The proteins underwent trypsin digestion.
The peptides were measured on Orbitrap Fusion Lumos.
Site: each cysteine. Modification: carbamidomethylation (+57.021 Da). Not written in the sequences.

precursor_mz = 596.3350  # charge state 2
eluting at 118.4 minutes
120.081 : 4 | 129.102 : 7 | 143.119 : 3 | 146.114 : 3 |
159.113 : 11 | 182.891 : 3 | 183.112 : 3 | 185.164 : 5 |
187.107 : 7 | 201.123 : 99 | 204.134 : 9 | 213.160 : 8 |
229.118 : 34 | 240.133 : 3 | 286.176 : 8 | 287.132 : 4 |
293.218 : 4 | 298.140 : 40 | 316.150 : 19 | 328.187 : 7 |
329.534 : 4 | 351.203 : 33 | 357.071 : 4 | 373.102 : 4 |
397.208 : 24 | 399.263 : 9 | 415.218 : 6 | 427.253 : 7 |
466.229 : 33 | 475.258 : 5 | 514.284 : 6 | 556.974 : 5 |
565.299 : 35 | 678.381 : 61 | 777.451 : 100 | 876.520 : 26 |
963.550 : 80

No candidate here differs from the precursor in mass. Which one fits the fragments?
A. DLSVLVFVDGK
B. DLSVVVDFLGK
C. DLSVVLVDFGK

C. b and y ions matched in the spectrum: 8 for A, 9 for B and 12 for C.

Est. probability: 0.99
What each peak is:
y7: 777.451
a2: 201.123
y9: 963.550
y6: 678.381
b3-H2O: 298.140
y5: 565.299
b2: 229.118
y4: 466.229
y3: 351.203
y8: 876.520
b4-H2O: 397.208
b3: 316.150
int(LSVV): 399.263
y2: 204.134
int(VL): 213.160
int(SVV): 286.176
int(VLVD): 427.253
y2-NH3: 187.107
int(LVD): 328.187
y1-H2O: 129.102
b4: 415.218
b5: 514.284
int(LVDF): 475.258
int(VL-CO): 185.164
imm(F): 120.081